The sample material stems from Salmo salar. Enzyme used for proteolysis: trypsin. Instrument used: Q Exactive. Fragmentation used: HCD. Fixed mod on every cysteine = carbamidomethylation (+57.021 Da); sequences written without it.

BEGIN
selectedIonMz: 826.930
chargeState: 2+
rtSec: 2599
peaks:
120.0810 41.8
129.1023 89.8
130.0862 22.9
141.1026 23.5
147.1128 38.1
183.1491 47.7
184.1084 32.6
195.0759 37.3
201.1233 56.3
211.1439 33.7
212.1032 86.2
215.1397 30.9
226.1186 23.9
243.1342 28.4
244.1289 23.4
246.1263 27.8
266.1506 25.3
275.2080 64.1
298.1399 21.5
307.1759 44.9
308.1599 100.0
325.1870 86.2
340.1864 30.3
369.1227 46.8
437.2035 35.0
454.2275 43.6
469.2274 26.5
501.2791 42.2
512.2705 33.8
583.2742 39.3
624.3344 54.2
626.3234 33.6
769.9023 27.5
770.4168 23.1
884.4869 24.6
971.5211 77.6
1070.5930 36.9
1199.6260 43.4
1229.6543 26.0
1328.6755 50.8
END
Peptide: NPLEEVSFISFDKK (99%)
Chemical formula: C76H117N17O24
Calculated mass: 1651.8457 Da
Intensity explained: 81%
Cleavages seen: 10 of 13
Organism: Salmo salar
Precursor neutral mass: 1651.845 Da
Assignments: 120.0810 imm F | 129.1023 y1-H2O+ | 130.0862 y1-NH3+ | 147.1128 y1+ | 183.1491 PL-CO internal | 184.1084 a2+ | 195.0759 b2-NH3+ | 201.1233 IS internal | 211.1439 PL internal | 212.1032 b2+ | 215.1397 LE-CO internal | 243.1342 LE internal | 244.1289 DK internal | 275.2080 y2+ | 307.1759 b3-H2O+ | 308.1599 b3-NH3+ | 325.1870 b3+ | 340.1864 PLE internal | 437.2035 b4-NH3+ | 454.2275 b4+ | 469.2274 PLEE internal | 583.2742 b5+ | 624.3344 y5+ | 769.9023 y13++ | 884.4869 y7+ | 971.5211 y8+ | 1070.5930 y9+ | 1199.6260 y10+ | 1328.6755 y11+